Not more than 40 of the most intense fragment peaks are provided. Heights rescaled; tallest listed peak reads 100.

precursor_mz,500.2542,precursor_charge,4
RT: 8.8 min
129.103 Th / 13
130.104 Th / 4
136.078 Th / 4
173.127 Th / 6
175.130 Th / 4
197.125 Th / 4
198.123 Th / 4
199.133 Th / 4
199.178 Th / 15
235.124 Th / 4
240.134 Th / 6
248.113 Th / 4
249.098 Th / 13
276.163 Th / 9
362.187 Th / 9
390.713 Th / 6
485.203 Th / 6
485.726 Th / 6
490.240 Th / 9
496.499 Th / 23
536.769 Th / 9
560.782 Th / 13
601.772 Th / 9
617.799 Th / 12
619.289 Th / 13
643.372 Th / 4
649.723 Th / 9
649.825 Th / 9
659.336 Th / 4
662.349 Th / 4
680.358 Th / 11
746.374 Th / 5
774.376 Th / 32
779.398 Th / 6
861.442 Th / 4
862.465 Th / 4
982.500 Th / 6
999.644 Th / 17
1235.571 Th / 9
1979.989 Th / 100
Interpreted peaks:
- y4++, 276.163
- y5, 680.358
- y9++, 560.782
- y10++, 617.799
- y12++, 746.374
- y1-H2O, 129.103
- y5-H2O, 662.349
- b2-H2O, 248.113
- b2-NH3, 249.098
- b3-NH3, 362.187
- b4-NH3, 490.240
- b5-NH3, 619.289
- b9-H2O++, 536.769
- b10-NH3++, 601.772
- b13-H2O++, 779.398
First choice: QHLQEKNPDEVEKFEK
Conf.: high
Mods: none
Formula: C87H136N24O30
Theoretical neutral mass: 1996.9854 Da
Error: +1.1 ppm
Matched intensity: 31%
Cleavages seen: 5 of 15
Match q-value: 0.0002
Observed mass: 1996.988 Da
Residues the ladder does not order: Q1-Q4, E5-K6, P8-V11, K13-K16

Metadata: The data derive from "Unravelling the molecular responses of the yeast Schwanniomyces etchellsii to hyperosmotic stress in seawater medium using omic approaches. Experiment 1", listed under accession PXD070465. Conditions of this sample: organism: Schwanniomyces etchellsii; strain: CECT 11406; material: yeast cells. Proteins were proteolysed with trypsin. MS instrument: TripleTOF 6600+.